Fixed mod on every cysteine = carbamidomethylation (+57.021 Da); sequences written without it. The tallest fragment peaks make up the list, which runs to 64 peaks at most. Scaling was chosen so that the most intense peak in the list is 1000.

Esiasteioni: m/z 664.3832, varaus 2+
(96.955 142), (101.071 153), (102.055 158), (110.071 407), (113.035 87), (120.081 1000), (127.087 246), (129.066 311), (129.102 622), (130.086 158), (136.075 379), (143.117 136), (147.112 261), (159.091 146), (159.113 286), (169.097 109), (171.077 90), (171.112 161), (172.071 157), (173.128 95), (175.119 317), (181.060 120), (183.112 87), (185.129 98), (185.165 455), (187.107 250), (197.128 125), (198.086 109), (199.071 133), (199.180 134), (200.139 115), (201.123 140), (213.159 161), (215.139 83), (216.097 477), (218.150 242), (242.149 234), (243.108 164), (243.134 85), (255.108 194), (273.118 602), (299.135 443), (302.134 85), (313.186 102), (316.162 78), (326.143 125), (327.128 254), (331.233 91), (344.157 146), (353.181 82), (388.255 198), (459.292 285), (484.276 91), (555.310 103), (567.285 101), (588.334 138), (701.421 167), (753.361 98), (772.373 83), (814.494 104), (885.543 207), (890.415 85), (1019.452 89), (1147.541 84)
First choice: TNGAVALLEAGLAK, probability 0.99
Modifications: none | Monoisotopic mass: 1326.7507 Da | Precursor error: +0.9 ppm | Intensity explained: 43% | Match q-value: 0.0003
Explained peaks: 147.112 = y1; 218.150 = y2; 331.233 = y3; 388.255 = y4; 459.292 = y5; 588.334 = y6; 701.421 = y7; 814.494 = y8; 885.543 = y9; 216.097 = b2; 273.118 = b3; 344.157 = b4; 129.102 = y1-H2O; 130.086 = y1-NH3; 200.139 = y2-H2O; 201.123 = y2-NH3; 198.086 = b2-H2O; 199.071 = b2-NH3; 255.108 = b3-H2O; 326.143 = b4-H2O; 327.128 = b4-NH3; 316.162 = a4; 242.149 = internal AVA; 243.108 = internal NGA; 313.186 = internal AGLA; 102.055 = Imm-E

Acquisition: Digestion enzyme: trypsin. Fragmentation technique: HCD.